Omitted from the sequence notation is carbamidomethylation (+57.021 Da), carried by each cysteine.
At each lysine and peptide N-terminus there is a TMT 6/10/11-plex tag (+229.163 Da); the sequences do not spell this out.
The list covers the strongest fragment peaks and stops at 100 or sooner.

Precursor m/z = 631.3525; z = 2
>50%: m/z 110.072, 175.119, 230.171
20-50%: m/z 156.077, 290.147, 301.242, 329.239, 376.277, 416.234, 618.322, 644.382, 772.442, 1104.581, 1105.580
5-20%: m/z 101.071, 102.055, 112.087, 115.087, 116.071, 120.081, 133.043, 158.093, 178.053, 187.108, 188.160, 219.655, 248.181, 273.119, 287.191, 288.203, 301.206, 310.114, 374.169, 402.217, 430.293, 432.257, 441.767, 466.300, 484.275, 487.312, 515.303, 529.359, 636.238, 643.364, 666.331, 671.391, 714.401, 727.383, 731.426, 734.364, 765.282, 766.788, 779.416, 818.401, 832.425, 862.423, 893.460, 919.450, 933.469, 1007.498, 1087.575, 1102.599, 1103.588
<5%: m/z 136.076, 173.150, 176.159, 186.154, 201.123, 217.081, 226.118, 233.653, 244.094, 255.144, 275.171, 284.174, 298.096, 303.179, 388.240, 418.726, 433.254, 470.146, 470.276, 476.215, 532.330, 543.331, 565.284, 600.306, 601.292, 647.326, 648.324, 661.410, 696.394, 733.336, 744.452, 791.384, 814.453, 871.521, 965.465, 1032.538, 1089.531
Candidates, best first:
#1 VTVDQVTDR	very strong, 99%
Modifications: only the fixed ones | Chemical formula: C50[13C]4H93N14[15N]O19 | Monoisotopic mass: 1260.6877 Da | Intensity explained: 41% | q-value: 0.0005 | Protein: NHL repeat-containing protein 2 (NHLRC2, Q8NBF2) | Organism: Homo sapiens | Measured neutral mass: 1260.690 Da
Fragment assignments: 101.071 = imm. Q; 112.087 = imm. R-NH3; 158.093 = y1-NH3; 175.119 = y1; 230.171 = cleaved tag; 273.119 = y2-NH3; 290.147 = y2; 301.242 = a1; 329.239 = b1; 374.169 = y3-NH3; 430.293 = b2; 529.359 = b3; 600.306 = y5-H2O; 601.292 = y5-NH3; 618.322 = y5; 644.382 = b4; 733.336 = y6; 744.452 = a5; 772.442 = b5; 832.425 = y7; 871.521 = b6; 933.469 = y8; 1087.575 = b8

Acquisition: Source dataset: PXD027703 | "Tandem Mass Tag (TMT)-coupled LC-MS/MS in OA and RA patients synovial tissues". The material is from Homo sapiens. Sample conditions: run type: fraction series; material: synovial tissue; mixed groups: rheumatoid arthritis pools and osteoarthritis pools; extract: high pH reversed-phase peptide fraction. Peptides were generated by digestion with trypsin. The instrument in this experiment was Q Exactive; ions were fragmented by HCD.